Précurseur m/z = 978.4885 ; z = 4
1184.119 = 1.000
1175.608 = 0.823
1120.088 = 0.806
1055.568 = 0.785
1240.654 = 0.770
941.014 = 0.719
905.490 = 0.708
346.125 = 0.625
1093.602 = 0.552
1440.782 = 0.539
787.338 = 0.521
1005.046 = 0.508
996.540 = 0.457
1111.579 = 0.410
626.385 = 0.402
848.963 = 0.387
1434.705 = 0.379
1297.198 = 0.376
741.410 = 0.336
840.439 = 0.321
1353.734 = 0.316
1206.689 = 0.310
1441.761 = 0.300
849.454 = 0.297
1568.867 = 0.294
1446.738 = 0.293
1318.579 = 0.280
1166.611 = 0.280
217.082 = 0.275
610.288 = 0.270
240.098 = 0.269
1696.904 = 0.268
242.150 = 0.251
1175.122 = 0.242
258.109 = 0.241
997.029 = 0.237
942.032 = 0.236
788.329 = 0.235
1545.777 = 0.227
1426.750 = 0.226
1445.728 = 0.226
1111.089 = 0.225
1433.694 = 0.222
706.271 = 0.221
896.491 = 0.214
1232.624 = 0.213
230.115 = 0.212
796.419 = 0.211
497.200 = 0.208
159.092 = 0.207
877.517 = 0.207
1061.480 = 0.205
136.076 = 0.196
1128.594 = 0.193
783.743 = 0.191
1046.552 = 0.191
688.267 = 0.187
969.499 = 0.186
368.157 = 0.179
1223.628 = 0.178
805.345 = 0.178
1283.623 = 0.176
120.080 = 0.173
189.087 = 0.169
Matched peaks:
mz,ion
1184.119,y20 2+
1175.608,y20-NH3 2+
1120.088,y19 2+
1055.568,y18 2+
1240.654,y21 2+
941.014,y16 2+
905.490,y15 2+
346.125,b3
1093.602,y9
1440.782,y12
787.338,b7-H2O
1005.046,y17 2+
996.540,y17-NH3 2+
1111.579,y19-NH3 2+
626.385,y5
848.963,y14 2+
1297.198,y22 2+
741.410,y6
840.439,y14-NH3 2+
1353.734,y11
1206.689,y10
1568.867,y13
1318.579,b11
217.082,b2
240.098,internal-QE-H2O
1696.904,y14
242.150,internal-QL
1175.122,y20-H2O 2+
258.109,internal-QE
1111.089,y19-H2O 2+
706.271,b6
896.491,y15-H2O 2+
230.115,internal-QT
877.517,y7
1046.552,y18-H2O 2+
688.267,b6-H2O
805.345,b7
120.080,imm(F)
189.087,a2
Assignment: SEEMQTVQQEQLLQETQALQQSFLSEK[Label:13C(6)15N(2)]DSLLQR[Label:13C(6)15N(4)] (99%)
Modified residues: a heavy SILAC label on K27 and a heavy SILAC label on R33; Formula: C152[13C]12H270N40[15N]6O61S; Precursor error: -3.5 ppm; Share of listed intensity explained: 73%; Bonds covered: 21 of 32; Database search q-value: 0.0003; Protein match: Plectin (PLEC, Q15149); Position in protein: 2610-2642; Precursor neutral mass: 3909.925 Da; Residues whose order the peaks leave open: S1-E2, M4-T6, Q8-Q11, S25-E26, S29-R33

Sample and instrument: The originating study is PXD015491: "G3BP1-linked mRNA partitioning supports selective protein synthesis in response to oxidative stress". Source organism: Homo sapiens. Sample conditions: strain: PC-3; material: cells; extract: streptavidin pull-down of APEX-biotinylated proteins; silac mix: light empty-vector APEX control and heavy APEX-G3BP1. Protein cleavage by trypsin. Data were collected with HCD fragmentation on Orbitrap Fusion Lumos.